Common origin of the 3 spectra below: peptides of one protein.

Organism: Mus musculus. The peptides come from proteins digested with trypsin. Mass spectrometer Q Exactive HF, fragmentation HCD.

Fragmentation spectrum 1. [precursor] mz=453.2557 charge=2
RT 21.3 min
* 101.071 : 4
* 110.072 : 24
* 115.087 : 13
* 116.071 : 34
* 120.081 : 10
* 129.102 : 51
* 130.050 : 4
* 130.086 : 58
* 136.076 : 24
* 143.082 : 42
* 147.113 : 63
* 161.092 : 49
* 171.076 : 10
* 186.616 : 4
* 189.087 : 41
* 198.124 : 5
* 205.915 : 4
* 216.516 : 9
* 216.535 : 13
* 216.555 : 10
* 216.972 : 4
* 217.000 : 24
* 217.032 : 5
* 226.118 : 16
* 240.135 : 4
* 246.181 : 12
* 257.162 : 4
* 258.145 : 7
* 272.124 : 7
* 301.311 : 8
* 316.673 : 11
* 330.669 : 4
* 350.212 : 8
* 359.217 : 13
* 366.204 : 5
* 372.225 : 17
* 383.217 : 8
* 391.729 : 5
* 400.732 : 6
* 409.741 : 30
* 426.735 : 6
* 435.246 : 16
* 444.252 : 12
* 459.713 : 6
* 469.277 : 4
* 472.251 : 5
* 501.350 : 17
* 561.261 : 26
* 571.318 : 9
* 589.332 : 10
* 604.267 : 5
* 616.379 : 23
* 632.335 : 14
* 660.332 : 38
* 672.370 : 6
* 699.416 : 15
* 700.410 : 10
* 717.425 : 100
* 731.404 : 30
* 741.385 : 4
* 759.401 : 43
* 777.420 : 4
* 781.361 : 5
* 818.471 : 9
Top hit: STTDRVVK (0.99)
Identified fragments: 147.113 is y1, 246.181 is y2, 501.350 is y4, 616.379 is y5, 717.425 is y6, 359.217 is y6++, 818.471 is y7, 409.741 is y7++, 189.087 is b2, 561.261 is b5, 660.332 is b6, 330.669 is b6++, 759.401 is b7, 129.102 is y1-H2O, 130.086 is y1-NH3, 699.416 is y6-H2O, 350.212 is y6-H2O++, 400.732 is y7-H2O++, 171.076 is b2-H2O, 272.124 is b3-H2O, 741.385 is b7-H2O, 161.092 is a2, 632.335 is a6, 731.404 is a7, 444.252 is parent-H2O++, 472.251 is int TDRV

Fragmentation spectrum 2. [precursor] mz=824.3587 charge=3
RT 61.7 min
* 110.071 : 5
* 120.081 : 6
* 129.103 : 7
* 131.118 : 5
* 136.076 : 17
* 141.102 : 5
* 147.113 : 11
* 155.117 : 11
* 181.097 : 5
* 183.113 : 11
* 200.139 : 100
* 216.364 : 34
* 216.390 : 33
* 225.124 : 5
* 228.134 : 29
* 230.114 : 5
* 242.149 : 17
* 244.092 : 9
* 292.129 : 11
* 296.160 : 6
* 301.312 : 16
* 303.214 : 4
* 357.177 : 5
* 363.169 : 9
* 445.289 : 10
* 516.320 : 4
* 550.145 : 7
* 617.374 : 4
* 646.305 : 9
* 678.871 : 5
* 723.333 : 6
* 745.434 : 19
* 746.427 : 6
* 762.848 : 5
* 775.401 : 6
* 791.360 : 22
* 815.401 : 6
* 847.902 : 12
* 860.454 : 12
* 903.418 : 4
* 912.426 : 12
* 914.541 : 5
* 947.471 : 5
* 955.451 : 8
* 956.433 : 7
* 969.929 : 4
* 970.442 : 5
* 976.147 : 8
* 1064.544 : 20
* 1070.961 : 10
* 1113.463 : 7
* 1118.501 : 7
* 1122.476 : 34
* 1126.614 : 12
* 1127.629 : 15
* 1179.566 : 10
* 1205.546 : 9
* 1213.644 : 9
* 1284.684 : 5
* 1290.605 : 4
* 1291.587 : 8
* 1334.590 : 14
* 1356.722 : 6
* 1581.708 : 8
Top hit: NICSDDELGSEEDGFDGATAAARK (0.99)
Identified fragments: 147.113 is y1, 303.214 is y2, 445.289 is y4, 516.320 is y5, 617.374 is y6, 745.434 is y8, 860.454 is y9, 1064.544 is y11, 1179.566 is y12, 762.848 is y15++, 1581.708 is y16, 791.360 is y16++, 847.902 is y17++, 912.426 is y18++, 969.929 is y19++, 1070.961 is y21++, 1122.476 is y22++, 228.134 is b2, 129.103 is y1-H2O, 1290.605 is y13-H2O, 1291.587 is y13-NH3, 646.305 is y13-NH3++, 903.418 is y18-H2O++, 1113.463 is y22-H2O++, 200.139 is a2, 230.114 is int GAT, 244.092 is int DGA, 120.081 is F immonium

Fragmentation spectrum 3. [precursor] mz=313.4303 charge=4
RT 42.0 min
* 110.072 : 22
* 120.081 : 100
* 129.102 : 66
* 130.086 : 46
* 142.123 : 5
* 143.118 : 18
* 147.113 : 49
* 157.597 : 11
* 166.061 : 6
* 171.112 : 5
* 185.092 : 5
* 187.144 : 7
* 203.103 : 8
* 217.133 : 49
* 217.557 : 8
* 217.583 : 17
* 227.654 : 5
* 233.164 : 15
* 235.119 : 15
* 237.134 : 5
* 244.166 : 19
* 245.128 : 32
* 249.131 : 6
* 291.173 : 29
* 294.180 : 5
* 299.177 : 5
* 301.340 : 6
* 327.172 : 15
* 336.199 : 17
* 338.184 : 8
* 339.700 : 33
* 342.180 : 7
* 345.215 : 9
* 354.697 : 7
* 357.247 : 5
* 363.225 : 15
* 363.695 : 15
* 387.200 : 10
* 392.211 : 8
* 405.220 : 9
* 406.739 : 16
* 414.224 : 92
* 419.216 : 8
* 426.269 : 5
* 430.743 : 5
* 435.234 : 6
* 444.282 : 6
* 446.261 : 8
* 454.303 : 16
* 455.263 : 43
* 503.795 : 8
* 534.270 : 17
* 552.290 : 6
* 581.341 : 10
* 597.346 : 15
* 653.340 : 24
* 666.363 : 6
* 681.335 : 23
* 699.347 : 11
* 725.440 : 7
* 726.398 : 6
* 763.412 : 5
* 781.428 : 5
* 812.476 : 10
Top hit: PFPPSHRLTAK (0.99)
Identified fragments: 147.113 is y1, 725.440 is y6, 363.225 is y6++, 812.476 is y7, 406.739 is y7++, 455.263 is y8++, 503.795 is y9++, 336.199 is y9+++, 245.128 is b2, 342.180 is b3, 129.102 is y1-H2O, 130.086 is y1-NH3, 446.261 is y8-H2O++, 217.133 is a2, 110.072 is H immonium, 120.081 is F immonium

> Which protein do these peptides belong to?
Protein phosphatase 3 catalytic subunit alpha (Ppp3ca, P63328).

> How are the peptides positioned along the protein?
STTDRVVK (12-19), PFPPSHRLTAK (22-32), NICSDDELGSEEDGFDGATAAARK (370-393).

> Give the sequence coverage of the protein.
Coverage by residue: 43 of 521 (8%).